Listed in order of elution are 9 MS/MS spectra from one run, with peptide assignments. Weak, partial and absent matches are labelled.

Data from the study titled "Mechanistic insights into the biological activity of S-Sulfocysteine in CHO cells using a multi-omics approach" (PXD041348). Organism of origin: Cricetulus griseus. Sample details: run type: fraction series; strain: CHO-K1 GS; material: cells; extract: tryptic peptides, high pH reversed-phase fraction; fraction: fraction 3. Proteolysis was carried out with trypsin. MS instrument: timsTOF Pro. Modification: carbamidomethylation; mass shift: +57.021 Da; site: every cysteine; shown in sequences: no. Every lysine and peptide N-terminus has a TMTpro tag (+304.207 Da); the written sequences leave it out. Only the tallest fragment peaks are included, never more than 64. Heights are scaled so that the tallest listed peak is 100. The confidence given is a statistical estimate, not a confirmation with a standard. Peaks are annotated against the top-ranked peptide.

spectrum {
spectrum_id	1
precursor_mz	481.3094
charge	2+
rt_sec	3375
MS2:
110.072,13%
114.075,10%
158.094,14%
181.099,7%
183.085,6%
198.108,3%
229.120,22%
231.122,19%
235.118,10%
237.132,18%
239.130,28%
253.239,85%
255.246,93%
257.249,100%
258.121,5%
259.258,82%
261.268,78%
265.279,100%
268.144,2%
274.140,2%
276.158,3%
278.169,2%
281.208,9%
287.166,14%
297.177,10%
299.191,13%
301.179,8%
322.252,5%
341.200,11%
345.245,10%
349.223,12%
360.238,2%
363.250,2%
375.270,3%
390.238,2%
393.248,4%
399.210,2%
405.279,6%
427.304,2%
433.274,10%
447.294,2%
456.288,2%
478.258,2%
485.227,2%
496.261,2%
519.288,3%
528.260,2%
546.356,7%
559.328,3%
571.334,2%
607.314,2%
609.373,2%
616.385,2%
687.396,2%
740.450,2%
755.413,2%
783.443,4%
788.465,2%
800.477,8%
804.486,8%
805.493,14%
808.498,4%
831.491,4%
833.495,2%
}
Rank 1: no reliable match

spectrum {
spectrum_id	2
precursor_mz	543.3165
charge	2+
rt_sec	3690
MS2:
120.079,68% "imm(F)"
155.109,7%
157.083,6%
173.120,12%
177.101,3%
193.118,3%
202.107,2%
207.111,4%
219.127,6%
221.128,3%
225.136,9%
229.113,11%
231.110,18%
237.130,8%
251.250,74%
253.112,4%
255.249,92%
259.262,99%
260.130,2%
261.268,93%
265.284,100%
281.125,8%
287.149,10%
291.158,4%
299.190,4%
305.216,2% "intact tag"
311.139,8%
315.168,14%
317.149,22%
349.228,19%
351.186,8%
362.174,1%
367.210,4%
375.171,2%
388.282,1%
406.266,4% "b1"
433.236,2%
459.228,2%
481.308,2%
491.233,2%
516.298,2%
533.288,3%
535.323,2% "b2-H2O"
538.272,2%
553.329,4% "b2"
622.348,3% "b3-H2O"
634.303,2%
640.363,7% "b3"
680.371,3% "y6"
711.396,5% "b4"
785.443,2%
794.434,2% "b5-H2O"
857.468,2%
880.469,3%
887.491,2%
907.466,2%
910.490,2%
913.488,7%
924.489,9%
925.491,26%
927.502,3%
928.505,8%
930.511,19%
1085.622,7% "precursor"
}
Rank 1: TFSATVR
Confidence: 25%

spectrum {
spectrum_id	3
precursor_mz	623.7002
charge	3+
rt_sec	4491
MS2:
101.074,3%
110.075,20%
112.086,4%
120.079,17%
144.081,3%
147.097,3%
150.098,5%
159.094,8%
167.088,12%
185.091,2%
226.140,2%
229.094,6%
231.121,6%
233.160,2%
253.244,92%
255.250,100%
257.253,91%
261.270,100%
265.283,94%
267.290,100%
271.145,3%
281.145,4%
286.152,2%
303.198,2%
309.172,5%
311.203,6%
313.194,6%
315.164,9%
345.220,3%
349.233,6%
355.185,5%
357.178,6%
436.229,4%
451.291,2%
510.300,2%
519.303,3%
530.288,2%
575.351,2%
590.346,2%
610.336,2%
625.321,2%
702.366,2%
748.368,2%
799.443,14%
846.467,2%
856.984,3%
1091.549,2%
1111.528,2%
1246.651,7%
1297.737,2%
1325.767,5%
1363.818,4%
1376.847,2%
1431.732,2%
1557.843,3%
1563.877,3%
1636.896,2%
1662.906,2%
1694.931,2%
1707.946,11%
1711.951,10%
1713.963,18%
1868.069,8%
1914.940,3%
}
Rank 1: no confident match

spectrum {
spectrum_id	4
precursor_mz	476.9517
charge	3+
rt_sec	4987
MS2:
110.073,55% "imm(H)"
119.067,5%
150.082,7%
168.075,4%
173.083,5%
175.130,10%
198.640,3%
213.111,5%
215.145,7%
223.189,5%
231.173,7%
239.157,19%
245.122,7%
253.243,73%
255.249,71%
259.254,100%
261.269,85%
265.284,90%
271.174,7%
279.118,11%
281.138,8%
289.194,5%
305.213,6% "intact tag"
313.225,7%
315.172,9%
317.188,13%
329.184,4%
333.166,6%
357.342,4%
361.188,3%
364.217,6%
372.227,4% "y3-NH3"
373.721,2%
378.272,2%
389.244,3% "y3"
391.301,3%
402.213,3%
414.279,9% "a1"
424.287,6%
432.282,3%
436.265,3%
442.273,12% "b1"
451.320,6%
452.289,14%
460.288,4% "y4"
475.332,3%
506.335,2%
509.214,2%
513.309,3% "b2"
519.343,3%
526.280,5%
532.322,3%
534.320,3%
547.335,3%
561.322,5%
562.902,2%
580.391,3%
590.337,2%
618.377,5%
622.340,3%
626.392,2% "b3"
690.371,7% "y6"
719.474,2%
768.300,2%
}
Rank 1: HALLETALTR
Confidence: 25%

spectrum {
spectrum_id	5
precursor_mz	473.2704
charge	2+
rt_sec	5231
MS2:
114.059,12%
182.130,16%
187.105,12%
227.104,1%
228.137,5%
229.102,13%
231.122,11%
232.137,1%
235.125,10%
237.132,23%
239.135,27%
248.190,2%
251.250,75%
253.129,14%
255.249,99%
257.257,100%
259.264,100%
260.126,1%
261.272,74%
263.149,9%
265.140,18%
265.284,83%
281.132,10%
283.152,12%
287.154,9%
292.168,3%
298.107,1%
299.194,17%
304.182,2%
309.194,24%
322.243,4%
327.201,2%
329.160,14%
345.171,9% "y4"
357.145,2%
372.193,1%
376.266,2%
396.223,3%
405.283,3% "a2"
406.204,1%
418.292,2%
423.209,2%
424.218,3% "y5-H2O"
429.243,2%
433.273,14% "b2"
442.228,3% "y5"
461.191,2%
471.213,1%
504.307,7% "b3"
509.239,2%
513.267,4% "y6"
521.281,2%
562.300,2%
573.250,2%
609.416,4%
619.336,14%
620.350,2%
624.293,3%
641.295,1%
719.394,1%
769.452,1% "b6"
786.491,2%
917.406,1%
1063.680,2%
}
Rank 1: AGAPPAAS
Confidence: 55%

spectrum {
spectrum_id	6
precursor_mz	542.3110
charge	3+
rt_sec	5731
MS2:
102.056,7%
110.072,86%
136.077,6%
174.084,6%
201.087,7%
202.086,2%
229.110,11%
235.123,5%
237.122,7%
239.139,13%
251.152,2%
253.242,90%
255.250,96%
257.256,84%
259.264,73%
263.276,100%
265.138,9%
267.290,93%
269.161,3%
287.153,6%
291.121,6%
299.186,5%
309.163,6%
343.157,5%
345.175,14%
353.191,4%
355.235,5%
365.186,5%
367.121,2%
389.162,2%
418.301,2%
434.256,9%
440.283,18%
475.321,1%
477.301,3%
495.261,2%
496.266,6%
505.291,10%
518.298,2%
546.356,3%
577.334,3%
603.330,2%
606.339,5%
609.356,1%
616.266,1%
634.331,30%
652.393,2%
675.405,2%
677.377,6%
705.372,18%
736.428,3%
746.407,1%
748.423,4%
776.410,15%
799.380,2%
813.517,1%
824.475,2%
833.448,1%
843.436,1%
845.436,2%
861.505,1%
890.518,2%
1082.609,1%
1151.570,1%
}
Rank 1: unassigned

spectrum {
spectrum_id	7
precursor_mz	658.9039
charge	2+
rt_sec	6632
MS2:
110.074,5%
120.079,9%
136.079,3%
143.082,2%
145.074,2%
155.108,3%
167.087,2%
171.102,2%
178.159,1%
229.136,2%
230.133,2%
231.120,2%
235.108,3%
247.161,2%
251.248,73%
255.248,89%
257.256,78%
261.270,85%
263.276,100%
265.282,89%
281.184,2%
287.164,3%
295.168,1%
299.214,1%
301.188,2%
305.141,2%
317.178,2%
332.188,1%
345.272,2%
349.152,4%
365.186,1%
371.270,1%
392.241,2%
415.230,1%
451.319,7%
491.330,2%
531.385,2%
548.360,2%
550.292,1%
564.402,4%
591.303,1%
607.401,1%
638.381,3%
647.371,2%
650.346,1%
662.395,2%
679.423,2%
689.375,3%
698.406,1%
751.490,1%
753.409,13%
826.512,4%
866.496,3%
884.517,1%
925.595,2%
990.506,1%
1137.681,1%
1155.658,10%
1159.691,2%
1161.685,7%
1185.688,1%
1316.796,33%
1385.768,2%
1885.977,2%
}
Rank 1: unassigned

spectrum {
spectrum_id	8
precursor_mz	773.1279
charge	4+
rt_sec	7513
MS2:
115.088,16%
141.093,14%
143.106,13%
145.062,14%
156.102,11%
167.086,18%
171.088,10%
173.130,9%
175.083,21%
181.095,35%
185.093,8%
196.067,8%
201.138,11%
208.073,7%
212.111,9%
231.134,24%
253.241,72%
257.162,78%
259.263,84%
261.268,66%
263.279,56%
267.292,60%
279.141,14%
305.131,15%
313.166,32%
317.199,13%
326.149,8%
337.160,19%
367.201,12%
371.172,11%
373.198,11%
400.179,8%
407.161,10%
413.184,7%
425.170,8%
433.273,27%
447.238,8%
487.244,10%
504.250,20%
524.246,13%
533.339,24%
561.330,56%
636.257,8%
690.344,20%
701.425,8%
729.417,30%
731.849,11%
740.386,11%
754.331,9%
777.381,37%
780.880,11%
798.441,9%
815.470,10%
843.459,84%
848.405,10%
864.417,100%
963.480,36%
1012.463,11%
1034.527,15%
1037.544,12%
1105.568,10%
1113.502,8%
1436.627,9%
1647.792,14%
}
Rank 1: no peptide assigned
Part of the spectrum fits: QQPANPNPDETVASTMAAVSSSVGSGQR/4 at m/z 773.38, with y5 504.250, b2 561.330, b4 729.417, y8 777.381, b5 843.459, y9 864.417, y10 963.480, y11 1034.527

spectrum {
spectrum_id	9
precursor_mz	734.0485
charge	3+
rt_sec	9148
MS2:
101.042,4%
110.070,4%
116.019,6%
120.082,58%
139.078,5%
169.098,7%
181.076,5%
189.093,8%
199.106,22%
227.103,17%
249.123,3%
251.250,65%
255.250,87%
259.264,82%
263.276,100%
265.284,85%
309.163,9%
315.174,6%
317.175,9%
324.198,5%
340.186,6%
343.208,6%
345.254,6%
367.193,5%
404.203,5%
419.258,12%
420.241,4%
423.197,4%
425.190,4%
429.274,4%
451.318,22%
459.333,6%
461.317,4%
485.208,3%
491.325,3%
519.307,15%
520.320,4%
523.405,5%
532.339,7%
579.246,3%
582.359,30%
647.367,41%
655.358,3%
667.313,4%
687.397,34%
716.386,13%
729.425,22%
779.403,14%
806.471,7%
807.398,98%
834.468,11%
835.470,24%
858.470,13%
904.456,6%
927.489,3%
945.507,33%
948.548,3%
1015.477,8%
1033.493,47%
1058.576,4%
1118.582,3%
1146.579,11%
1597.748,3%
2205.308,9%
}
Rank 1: not identified